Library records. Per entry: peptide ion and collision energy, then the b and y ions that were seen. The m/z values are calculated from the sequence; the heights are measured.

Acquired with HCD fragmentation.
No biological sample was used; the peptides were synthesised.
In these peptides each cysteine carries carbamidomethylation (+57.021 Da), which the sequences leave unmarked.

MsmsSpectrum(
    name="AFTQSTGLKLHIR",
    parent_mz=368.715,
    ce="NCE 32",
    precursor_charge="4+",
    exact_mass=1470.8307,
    mz=[175.1190,213.1346,219.1128,288.2030,333.7241,390.2661,418.7769,425.2619,469.3007,512.8167,538.3460,627.3699,666.4410,779.5250,836.5465,937.5942,1024.6262],
    I=[0.96,0.05,0.18,0.32,0.24,0.09,0.35,0.79,0.17,0.34,1.00,0.04,0.52,0.10,0.21,0.07,0.06],
    ann=["y1","y3++","b2","y2","y5++","y6++","y7++","y3","y8++","y9++","y4","y11++","y5","y6","y7","y8","y9"]
)

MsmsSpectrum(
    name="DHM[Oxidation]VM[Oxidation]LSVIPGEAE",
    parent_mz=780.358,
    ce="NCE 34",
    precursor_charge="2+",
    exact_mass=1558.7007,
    mz=[148.0604,219.0975,253.0931,400.1285,405.1616,499.1969,502.2144,615.2985,646.2324,759.3164,846.3484,945.4169,1058.5009],
    I=[0.53,0.14,0.10,0.10,0.05,0.11,1.00,0.09,0.09,0.12,0.10,0.11,0.13],
    ann=["y1","y2","b2","b3","y4","b4","y5","y6","b5","b6","b7","b8","b9"]
)

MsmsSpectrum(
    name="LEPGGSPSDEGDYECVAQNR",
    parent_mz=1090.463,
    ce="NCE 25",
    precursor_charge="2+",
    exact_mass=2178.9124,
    mz=[175.1190,243.1339,289.1619,397.2082,417.2205,454.2296,488.2576,541.2617,587.3260,747.3566,820.3363,840.3734,863.8523,876.3992,892.3630,920.8738,969.4001,969.4160,1033.9214,1039.4625,1141.4644,1154.4895,1211.5110,1304.5277,1340.5536,1433.5703,1455.5804,1542.6125,1593.6010,1639.6653,1692.6694,1726.6973,1763.7065,1783.7188,1840.7402,1937.7930],
    I=[0.01,0.01,0.01,0.01,0.01,0.01,0.02,0.02,0.01,0.01,0.04,0.01,0.01,0.01,0.01,0.01,1.00,1.00,0.01,0.02,0.01,0.01,0.02,0.01,0.01,0.01,0.01,0.01,0.01,0.04,0.01,0.01,0.01,0.01,0.01,0.01],
    ann=["y1","b2","y2","b4","y3","b5","y4","b6","y5","y6","y14++","b9","y15++","y7","y16++","y17++","y18++","b10","y19++","y8","b12","y9","y10","b13","y11","b14","y12","y13","b15","y14","b16","y15","b17","y16","y17","y18"]
)

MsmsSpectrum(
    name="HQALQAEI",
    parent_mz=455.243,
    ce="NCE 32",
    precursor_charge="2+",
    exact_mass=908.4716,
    mz=[132.1019,225.6266,266.1248,289.6559,337.1619,450.2459,578.3045,649.3416,778.3842],
    I=[0.83,0.16,0.71,0.28,0.61,0.99,1.00,0.88,0.34],
    ann=["y1","b4++","b2","b5++","b3","b4","b5","b6","b7"]
)

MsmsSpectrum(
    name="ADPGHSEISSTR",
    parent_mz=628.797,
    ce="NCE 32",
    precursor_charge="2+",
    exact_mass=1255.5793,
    mz=[175.1190,187.0713,276.1666,284.1241,341.1456,363.1987,450.2307,458.7278,487.2385,491.2173,535.7649,563.3148,565.2365,593.2784,692.3574,694.2791,779.3893,807.3632,916.4483,973.4697,1070.5225],
    I=[0.02,0.01,0.01,0.01,0.01,0.01,0.09,0.26,0.08,0.01,1.00,0.06,0.01,0.03,0.07,0.01,0.26,0.01,0.04,0.06,0.03],
    ann=["y1","b2","y2","b3","b4","y3","y4","y8++","y9++","b10++","y10++","y5","b6","y11++","y6","b7","y7","b8","y8","y9","y10"]
)

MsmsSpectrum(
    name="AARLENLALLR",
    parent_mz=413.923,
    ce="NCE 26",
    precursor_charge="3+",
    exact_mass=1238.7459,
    mz=[143.0815,175.1190,201.1472,236.6657,288.2030,293.2078,299.1826,328.1797,384.7218,401.2871,412.2667,420.2403,472.3242,541.3093,549.3431,584.8617,585.4083,655.3522,699.4512,768.4363,839.4734],
    I=[0.02,0.13,0.06,0.03,0.27,0.01,0.03,0.12,0.08,1.00,0.02,0.01,1.00,0.16,0.05,0.06,0.08,0.78,0.04,0.20,0.06],
    ann=["b2","y1","y3++","y4++","y2","y5++","b3","b6++","b7++","y3","b4","b8++","y4","b5","y9++","y10++","y5","b6","y6","b7","b8"]
)

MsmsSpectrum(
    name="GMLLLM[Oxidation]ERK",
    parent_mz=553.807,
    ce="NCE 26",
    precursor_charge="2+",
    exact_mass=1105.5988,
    mz=[147.1128,189.0692,302.1533,303.2139,346.6916,403.2336,415.2374,432.2565,459.7757,480.7539,525.2960,528.3214,579.2919,675.3568,692.3760,804.3994,805.4600,918.5441,960.5005],
    I=[0.09,0.38,0.86,0.22,0.06,0.40,0.29,0.11,0.84,0.01,0.09,0.07,0.42,0.05,1.00,0.06,0.94,0.36,0.08],
    ann=["y1","b2","b3","y2","y5++","y6++","b4","y3","y7++","b8++","y8++","b5","y4","b6","y5","b7","y6","y7","b8"]
)

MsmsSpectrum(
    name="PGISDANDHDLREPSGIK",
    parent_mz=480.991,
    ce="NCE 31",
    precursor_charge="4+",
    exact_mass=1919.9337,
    mz=[147.1128,155.0815,159.1128,260.1969,268.1656,355.1976,384.5438,422.8861,450.2691,470.2245,484.5794,501.3031,507.7826,511.7123,541.2617,551.9324,554.5886,576.3120,589.6271,592.2833,608.6343,633.8255,646.3049,690.8469,726.3655,783.8790,827.3950,831.3793],
    I=[0.68,0.66,0.08,0.08,0.13,0.08,0.15,0.13,1.00,0.32,0.15,0.14,0.21,0.29,0.16,0.41,0.17,0.25,0.08,0.11,0.16,0.17,0.13,0.16,0.29,0.20,0.86,0.22],
    ann=["y1","b2","y3++","y2","b3","b4","y10+++","y11+++","y8++","b5","y13+++","y5","y9++","b10++","b6","y15+++","b16+++","y10++","y16+++","b17+++","y17+++","y11++","b12++","y12++","y13++","y14++","y15++","b16++"]
)

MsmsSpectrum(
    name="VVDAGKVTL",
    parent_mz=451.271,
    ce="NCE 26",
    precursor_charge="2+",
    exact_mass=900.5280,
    mz=[132.1019,199.1441,233.1496,314.1711,401.7371,517.3344,570.3246,588.3715,669.3930,703.3985,770.4407,802.4669],
    I=[0.05,0.41,0.04,0.09,0.04,0.09,0.03,0.12,0.02,1.00,0.04,0.15],
    ann=["y1","b2","y2","b3","y8++","y5","b6","y6","b7","y7","b8","y8"]
)